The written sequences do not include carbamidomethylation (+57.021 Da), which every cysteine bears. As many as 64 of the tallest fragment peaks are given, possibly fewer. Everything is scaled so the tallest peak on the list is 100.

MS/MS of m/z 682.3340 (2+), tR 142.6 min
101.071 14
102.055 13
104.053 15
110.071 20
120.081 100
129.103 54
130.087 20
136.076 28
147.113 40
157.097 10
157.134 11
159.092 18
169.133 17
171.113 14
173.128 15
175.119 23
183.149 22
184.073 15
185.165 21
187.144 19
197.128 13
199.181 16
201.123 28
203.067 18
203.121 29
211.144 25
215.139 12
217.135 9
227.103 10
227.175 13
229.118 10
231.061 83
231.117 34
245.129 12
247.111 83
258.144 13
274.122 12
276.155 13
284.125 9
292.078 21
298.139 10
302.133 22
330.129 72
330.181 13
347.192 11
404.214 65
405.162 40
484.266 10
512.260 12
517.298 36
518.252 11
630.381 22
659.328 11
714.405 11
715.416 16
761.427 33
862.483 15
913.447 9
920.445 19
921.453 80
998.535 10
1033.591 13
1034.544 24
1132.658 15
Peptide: DDVICMLLGAEK (prob. 99%)
Calculated mass: 1362.6523 Da | Source protein: EF-hand domain-containing protein (CELE_T03F1.11, P91423) | Organism: Caenorhabditis elegans | Neutral mass: 1362.653 Da | Stretches of unproven order: none
Marked peaks:
b2	231.061
y8	921.453
b3	330.129
y4	404.214
y1-18	129.103
int. ICM	405.162
y1	147.113
y5	517.298
y7	761.427
y9	1034.544
y6	630.381
a3	302.133
y1-17	130.087
a2	203.067
immonium M	104.053
immonium E	102.055
y2-18	258.144
y2	276.155
y3	347.192

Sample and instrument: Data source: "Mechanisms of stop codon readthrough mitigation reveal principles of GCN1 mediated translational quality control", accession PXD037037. The study's record names Caenorhabditis elegans and Homo sapiens. Digested with trypsin. The mass spectrometer used was Q Exactive HF, with HCD as the fragmentation method.